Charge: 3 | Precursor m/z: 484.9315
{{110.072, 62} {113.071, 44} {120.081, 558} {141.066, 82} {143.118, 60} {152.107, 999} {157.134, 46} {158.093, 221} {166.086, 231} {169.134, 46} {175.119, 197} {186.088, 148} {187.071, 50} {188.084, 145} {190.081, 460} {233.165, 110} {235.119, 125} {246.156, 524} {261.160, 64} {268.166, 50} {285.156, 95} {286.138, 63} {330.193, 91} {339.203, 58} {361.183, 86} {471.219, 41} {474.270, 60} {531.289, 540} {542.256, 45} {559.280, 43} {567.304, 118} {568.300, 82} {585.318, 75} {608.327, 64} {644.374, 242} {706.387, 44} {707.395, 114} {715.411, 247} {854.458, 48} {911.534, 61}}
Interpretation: NAVDAAK[Crotonyl]ALGIDAR
Chance of being right: 99%
Theoretical neutral mass: 1451.7732 Da
Mass error: -0.4 ppm
Intensity explained: 41%
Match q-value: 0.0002
Protein: Purine nucleoside phosphorylase DeoD-type (deoD, P0ABP9)
Location: 137-150
Taxon: Escherichia coli
Residues the ladder does not order: N1-A2, D4-A5
Explained peaks: y1 at 175.12; y2 at 246.16; y3 at 361.18; y4 at 474.27; y5 at 531.29; y6 at 644.37; y7 at 715.41; y8 at 911.53; b2 at 186.09; b3 at 285.16; b5 at 471.22; b6 at 542.26; a2 at 158.09; internal AVD at 286.14; internal AAK[Crotonyl] at 339.20

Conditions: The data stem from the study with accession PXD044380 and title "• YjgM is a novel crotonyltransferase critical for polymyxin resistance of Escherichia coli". Source species: Escherichia coli. Conditions of this sample: material: whole-cell protein; genotype: wild type; extract: crotonyl-lysine peptide enrichment. The peptides result from digestion with trypsin. The spectra come from Q Exactive, and fragmentation was by HCD.